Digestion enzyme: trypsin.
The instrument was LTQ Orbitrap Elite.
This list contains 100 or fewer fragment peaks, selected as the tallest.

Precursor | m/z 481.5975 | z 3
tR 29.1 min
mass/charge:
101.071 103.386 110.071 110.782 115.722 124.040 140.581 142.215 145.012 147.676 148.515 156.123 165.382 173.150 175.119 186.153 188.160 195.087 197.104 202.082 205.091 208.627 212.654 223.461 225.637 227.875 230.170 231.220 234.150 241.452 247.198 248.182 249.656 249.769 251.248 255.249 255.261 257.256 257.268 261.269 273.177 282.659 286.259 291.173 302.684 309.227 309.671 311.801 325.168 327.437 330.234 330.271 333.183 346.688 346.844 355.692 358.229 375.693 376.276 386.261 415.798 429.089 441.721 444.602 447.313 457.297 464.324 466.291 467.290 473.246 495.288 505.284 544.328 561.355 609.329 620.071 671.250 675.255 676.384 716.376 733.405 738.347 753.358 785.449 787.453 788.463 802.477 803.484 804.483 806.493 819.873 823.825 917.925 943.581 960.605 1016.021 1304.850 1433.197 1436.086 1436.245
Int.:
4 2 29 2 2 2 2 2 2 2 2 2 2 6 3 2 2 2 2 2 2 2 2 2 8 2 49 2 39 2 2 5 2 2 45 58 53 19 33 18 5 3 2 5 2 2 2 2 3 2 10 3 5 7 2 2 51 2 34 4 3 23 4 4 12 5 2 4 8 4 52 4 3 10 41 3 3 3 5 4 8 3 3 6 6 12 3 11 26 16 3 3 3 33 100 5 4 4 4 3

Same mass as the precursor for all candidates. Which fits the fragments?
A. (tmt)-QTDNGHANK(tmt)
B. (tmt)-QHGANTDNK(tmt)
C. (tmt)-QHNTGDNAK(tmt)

(tmt)-QHNTGDNAK(tmt), listed as C.

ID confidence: firm
Peak annotations:
376.276	y1
447.313	y2
561.355	y3
676.384	y4
733.405	y5
358.229	b1
495.288	b2
609.329	b3
355.692	b4(2+)
441.721	b6(2+)
544.328	y3-NH3
716.376	y5-NH3
346.688	b4-H2O(2+)
375.693	b5-NH3(2+)
330.234	a1
467.290	a2
101.071	imm(Q)
110.071	imm(H)
230.170	tag ion